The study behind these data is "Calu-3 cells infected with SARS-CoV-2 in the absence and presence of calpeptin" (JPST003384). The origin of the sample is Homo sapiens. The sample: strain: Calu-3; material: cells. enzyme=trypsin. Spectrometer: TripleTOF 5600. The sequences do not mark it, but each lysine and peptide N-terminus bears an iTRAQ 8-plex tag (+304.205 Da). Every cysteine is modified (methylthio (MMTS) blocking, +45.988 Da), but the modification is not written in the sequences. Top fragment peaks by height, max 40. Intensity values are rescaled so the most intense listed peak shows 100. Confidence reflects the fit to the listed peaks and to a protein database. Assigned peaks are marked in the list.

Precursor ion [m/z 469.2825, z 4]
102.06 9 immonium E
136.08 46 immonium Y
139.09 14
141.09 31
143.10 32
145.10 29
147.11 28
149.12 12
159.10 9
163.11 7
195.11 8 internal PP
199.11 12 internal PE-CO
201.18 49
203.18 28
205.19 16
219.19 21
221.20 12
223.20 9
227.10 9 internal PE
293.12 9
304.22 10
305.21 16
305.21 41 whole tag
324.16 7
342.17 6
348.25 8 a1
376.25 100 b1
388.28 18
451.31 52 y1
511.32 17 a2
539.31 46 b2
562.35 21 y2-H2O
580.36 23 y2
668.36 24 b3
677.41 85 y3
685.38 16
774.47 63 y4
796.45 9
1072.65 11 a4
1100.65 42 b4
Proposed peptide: AYEKPPEK
Estimated probability: 99%
PTMs: only the fixed ones
Molecular formula: C65[13C]21H140N19[15N]3O23
Error: -3.6 ppm
Share of listed intensity explained: 61%
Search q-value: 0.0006
Species: Homo sapiens
Neutral mass: 1873.101 Da